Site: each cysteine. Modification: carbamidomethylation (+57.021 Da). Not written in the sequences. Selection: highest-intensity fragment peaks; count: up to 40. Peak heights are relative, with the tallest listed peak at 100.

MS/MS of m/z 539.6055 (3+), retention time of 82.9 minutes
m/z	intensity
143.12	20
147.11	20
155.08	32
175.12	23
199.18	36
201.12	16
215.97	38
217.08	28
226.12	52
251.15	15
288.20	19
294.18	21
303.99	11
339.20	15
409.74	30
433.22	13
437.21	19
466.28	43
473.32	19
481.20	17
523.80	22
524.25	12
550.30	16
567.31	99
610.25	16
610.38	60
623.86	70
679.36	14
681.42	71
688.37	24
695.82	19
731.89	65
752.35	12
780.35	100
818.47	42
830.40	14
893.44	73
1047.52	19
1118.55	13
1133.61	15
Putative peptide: LLDENMDHLIEFK
Certainty: 0.90
Runners-up: none found
PTMs: none | Elemental formula: C72H113N17O23S | Calculated mass: 1615.7916 Da | Matched intensity: 9% | Bonds covered: 4 of 12 | Protein: TBC1 domain family member 8 (TBC1D8, F1N7K9) | Residues: 899-911 | Precursor neutral mass: 1615.795 Da | Order taken from the database: D3-E11
Marked peaks:
* 199.18 = a2
* 294.18 = y2
* 147.11 = y1
* 695.82 = y11^2+
* 752.35 = y12^2+

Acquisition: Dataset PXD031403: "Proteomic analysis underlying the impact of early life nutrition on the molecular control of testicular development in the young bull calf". The sample under study is from Bos taurus. Sample details: material: testes parenchyma. Protein cleavage by trypsin. Instrument: Q Exactive (fragmentation by HCD).